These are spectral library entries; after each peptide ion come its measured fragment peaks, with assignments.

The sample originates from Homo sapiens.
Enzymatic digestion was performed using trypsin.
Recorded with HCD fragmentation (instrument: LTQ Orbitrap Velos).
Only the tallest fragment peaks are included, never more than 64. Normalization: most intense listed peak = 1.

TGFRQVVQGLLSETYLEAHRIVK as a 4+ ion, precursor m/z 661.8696
- 101.071 : 0.066 <imm. Q>
- 116.070 : 0.038
- 120.080 : 0.075 <imm. F>
- 129.102 : 0.122 <y1-H2O>
- 130.065 : 0.163
- 130.086 : 0.039 <y1-NH3>
- 132.080 : 0.129
- 136.075 : 0.045 <imm. Y>
- 143.044 : 0.181
- 147.112 : 0.099 <y1>
- 159.091 : 0.060
- 187.086 : 0.095
- 187.143 : 0.038
- 204.133 : 0.114
- 242.076 : 0.161
- 256.107 : 0.044
- 272.122 : 0.038
- 274.117 : 0.575
- 283.175 : 0.048
- 284.101 : 0.161
- 291.230 : 0.038
- 301.185 : 1.000
- 302.112 : 0.311
- 331.192 : 0.067
- 359.133 : 0.327
- 400.254 : 0.071
- 401.256 : 0.076
- 430.206 : 0.031
- 445.206 : 0.048
- 446.208 : 0.058
- 458.200 : 0.053
- 464.219 : 0.031
- 501.299 : 0.036
- 502.301 : 0.039
- 544.275 : 0.052
- 545.274 : 0.075
- 590.300 : 0.030 <b5>
- 620.307 : 0.041
- 648.369 : 0.052
- 649.371 : 0.081
- 689.368 : 0.140 <b6>
- 701.367 : 0.090
- 719.376 : 0.039
- 723.386 : 0.041 <y12 2+>
- 723.458 : 0.046 <y6>
- 748.439 : 0.044
- 749.440 : 0.045
- 760.440 : 0.033 <a7>
- 779.929 : 0.043 <y13 2+>
- 780.433 : 0.050 <y20 3+>
- 788.439 : 0.109 <b7>
- 852.502 : 0.052 <y7>
- 862.461 : 0.060
- 863.465 : 0.184
- 864.467 : 0.248
- 864.980 : 0.035 <y15 2+>
- 920.495 : 0.035 <y16-NH3 2+>
- 963.529 : 0.052
- 965.579 : 0.038 <y8>
- 973.511 : 0.065 <b9>
- 1018.547 : 0.030
- 1019.553 : 0.168 <y18-NH3 2+>
- 1020.557 : 0.351
- 1128.645 : 0.038 <y9>
Certainty: 99%

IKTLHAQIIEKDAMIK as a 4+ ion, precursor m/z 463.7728
- 101.071 : 0.040 <imm. Q>
- 102.055 : 0.044 <imm. E>
- 104.053 : 0.076 <imm. M>
- 110.071 : 0.186 <imm. H>
- 120.081 : 0.156
- 129.102 : 1.000 <y1-H2O>
- 130.065 : 0.053
- 130.086 : 0.212 <y1-NH3>
- 136.075 : 0.189
- 147.112 : 0.191 <y1>
- 175.086 : 0.028
- 175.118 : 0.056
- 181.096 : 0.029
- 187.143 : 0.124
- 200.103 : 0.054
- 209.102 : 0.036
- 215.138 : 0.029
- 217.097 : 0.048
- 229.637 : 0.035
- 229.650 : 0.041
- 234.123 : 0.142
- 240.133 : 0.066
- 242.185 : 0.042 <b2>
- 251.149 : 0.025
- 260.196 : 0.066 <y2>
- 262.118 : 0.023
- 286.162 : 0.045
- 292.128 : 0.027
- 313.186 : 0.026 <internal AQI>
- 318.111 : 0.055 <internal DAM>
- 321.121 : 0.037
- 352.197 : 0.051 <internal TLH>
- 359.239 : 0.061
- 378.139 : 0.023
- 391.127 : 0.030
- 391.236 : 0.034 <y3>
- 450.242 : 0.040 <internal LHAQ>
- 474.234 : 0.023
- 474.268 : 0.022 <y8 2+>
- 474.731 : 0.027
- 551.289 : 0.033
- 557.303 : 0.025
- 563.327 : 0.028
- 564.774 : 0.027
- 571.317 : 0.167
- 577.298 : 0.121 <y5>
- 649.330 : 0.023
- 664.372 : 0.055
- 679.384 : 0.037
- 688.330 : 0.031
- 698.414 : 0.028
- 698.878 : 0.023 <y12 2+>
- 705.394 : 0.071 <y6>
- 708.376 : 0.067
- 775.441 : 0.023 <b7-NH3>
- 792.469 : 0.035 <b7>
- 834.434 : 0.109 <y7>
- 837.417 : 0.054
- 847.403 : 0.022
- 905.552 : 0.044 <b8>
- 947.519 : 0.051 <y8>
- 975.461 : 0.031
- 1034.592 : 0.024
- 1060.603 : 0.022 <y9>
Certainty: 99%

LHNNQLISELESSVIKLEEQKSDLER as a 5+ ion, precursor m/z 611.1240
- 101.071 : 0.160 <imm. Q>
- 102.055 : 0.375 <imm. E>
- 104.053 : 0.124
- 110.071 : 0.127 <imm. H>
- 120.080 : 0.550
- 126.054 : 0.086
- 129.102 : 1.000
- 130.086 : 0.077
- 136.075 : 0.384
- 147.112 : 0.119
- 154.049 : 0.092
- 157.133 : 0.095
- 171.075 : 0.117
- 172.059 : 0.085
- 173.127 : 0.124
- 175.118 : 0.274 <y1>
- 183.111 : 0.116
- 185.164 : 0.334
- 189.086 : 0.416
- 197.127 : 0.167
- 199.070 : 0.088
- 199.179 : 0.114
- 201.122 : 0.226
- 213.159 : 0.106
- 215.138 : 0.305
- 217.081 : 0.736
- 233.164 : 0.113
- 243.133 : 0.277
- 246.155 : 0.079
- 251.149 : 0.185 <b2>
- 256.128 : 0.082 <internal SSV-H2O>
- 274.138 : 0.075 <internal SSV>
- 312.153 : 0.142 <internal ISE-H2O>
- 330.165 : 0.241 <internal ISE>
- 363.196 : 0.171
- 398.273 : 0.091
- 417.243 : 0.199 <y3>
- 442.274 : 0.133
- 479.233 : 0.105 <b4>
- 496.261 : 0.206
- 510.263 : 0.149
- 539.327 : 0.147
- 567.284 : 0.796
- 607.291 : 0.809 <b5>
- 619.302 : 0.238 <y5>
- 647.308 : 0.112
- 688.360 : 0.076
- 692.381 : 0.083 <a6>
- 703.349 : 0.106 <b6-NH3>
- 720.372 : 0.661 <b6>
- 740.379 : 0.093 <y19 3+>
- 744.400 : 0.092 <y12 2+>
- 747.392 : 0.092 <y6>
- 837.451 : 0.096 <y14 2+>
- 875.448 : 0.106 <y7>
- 880.968 : 0.151 <y15 2+>
- 881.473 : 0.206 <y15 2+ isotope>
- 945.495 : 0.146 <y16 2+>
- 960.546 : 0.075
- 1002.033 : 0.153 <y17 2+>
- 1004.494 : 0.132 <y8>
- 1133.534 : 0.091 <y9>
- 1246.622 : 0.236 <y10>
- 1374.720 : 0.104 <y11>
Certainty: 99%

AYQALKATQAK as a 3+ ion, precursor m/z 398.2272
- 101.071 : 0.173 <imm. Q>
- 102.055 : 0.042
- 107.049 : 0.111
- 109.063 : 0.051
- 110.071 : 0.312
- 112.087 : 0.049
- 120.080 : 0.193
- 127.086 : 0.037
- 129.102 : 0.620 <y1-H2O>
- 130.086 : 0.143 <y1-NH3>
- 136.075 : 1.000 <imm. Y>
- 147.112 : 0.199 <y1>
- 154.097 : 0.030
- 155.015 : 0.086
- 155.081 : 0.075
- 157.133 : 0.044
- 158.092 : 0.037
- 168.076 : 0.053
- 172.107 : 0.060 <internal QA-CO>
- 175.118 : 0.221
- 177.101 : 0.027
- 181.096 : 0.077
- 182.092 : 0.032
- 187.143 : 0.039
- 199.180 : 0.047
- 200.102 : 0.043 <internal QA>
- 201.122 : 0.035 <y2-NH3>
- 207.112 : 0.460 <a2>
- 212.102 : 0.032
- 218.149 : 0.077 <y2>
- 225.098 : 0.032
- 229.079 : 0.135
- 235.106 : 0.033 <b2>
- 242.185 : 0.037 <internal LK>
- 278.123 : 0.046
- 288.201 : 0.089
- 292.127 : 0.100 <internal YQ>
- 293.104 : 0.116
- 303.214 : 0.026
- 306.117 : 0.039
- 313.188 : 0.032 <internal QAL>
- 329.181 : 0.033 <y3-NH3>
- 363.165 : 0.068 <b3>
- 363.196 : 0.082
- 371.238 : 0.037
- 387.267 : 0.037
- 389.717 : 0.037
- 390.209 : 0.032
- 393.148 : 0.030
- 406.189 : 0.039
- 434.183 : 0.037
- 447.254 : 0.099 <y4>
- 470.779 : 0.034 <y9-H2O 2+>
- 471.275 : 0.057 <y9-NH3 2+>
- 474.300 : 0.188
- 476.280 : 0.089
- 500.280 : 0.028 <y5-H2O>
- 518.290 : 0.175 <y5>
- 611.357 : 0.088
- 613.336 : 0.144
- 646.385 : 0.118 <y6>
- 668.378 : 0.034
- 759.468 : 0.071 <y7>
- 830.505 : 0.098 <y8>
Certainty: 99%